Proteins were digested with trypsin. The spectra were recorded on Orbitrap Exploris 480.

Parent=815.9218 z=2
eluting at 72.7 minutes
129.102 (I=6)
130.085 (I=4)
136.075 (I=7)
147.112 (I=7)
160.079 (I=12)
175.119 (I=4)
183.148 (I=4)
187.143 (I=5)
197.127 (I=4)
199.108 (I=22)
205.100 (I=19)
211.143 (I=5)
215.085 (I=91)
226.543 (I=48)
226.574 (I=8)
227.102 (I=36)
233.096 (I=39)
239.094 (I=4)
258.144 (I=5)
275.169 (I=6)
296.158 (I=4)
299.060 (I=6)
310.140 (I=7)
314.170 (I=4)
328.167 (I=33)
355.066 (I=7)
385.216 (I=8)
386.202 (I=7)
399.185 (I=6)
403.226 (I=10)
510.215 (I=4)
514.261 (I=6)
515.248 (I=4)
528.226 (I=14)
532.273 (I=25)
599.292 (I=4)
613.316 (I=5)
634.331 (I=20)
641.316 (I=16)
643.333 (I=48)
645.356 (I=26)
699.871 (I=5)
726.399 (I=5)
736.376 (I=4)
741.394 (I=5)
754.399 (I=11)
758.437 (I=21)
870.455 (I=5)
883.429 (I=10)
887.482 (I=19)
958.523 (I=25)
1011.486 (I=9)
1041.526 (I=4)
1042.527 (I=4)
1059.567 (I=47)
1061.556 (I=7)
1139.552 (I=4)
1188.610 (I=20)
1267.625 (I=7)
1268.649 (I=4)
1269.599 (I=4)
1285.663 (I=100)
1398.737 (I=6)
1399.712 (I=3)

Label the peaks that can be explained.
129.102 [y1-H2O] | 130.085 [y1-NH3] | 147.112 [y1] | 183.148 [int. LP-CO] | 199.108 [int. PE-CO] | 205.100 [a2] | 211.143 [int. LP] | 215.085 [b2-H2O] | 227.102 [int. PE] | 233.096 [b2] | 258.144 [y2-NH3] | 275.169 [y2] | 296.158 [int. AEL-H2O] | 314.170 [int. AEL] | 328.167 [b3-H2O] | 385.216 [y3-H2O] | 386.202 [y3-NH3] | 399.185 [int. PETA] | 403.226 [y3] | 514.261 [y4-H2O] | 515.248 [y4-NH3] | 528.226 [int. PETAE] | 532.273 [y4] | 634.331 [y11-H2O++] | 641.316 [int. PETAEL] | 643.333 [y11++] | 645.356 [y5] | 699.871 [y12++] | 741.394 [y13-H2O++] | 758.437 [y6] | 870.455 [y7-NH3] | 887.482 [y7] | 958.523 [y8] | 1042.527 [y9-NH3] | 1059.567 [y9] | 1188.610 [y10] | 1268.649 [y11-NH3] | 1285.663 [y11] | 1398.737 [y12]

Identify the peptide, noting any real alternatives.
MTLPETAELLEQQK
Confidence: very high, 99%

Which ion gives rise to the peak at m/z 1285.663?
The peak at m/z 1285.663 comes from y11, that is, the last 11 residues (PETAELLEQQK), charge 1+.

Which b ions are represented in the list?
b2.

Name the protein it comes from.
Beta-xylanase (FOMPIDRAFT_114031, S8EHI0, Fomitopsis schrenkii), residues 256 to 269.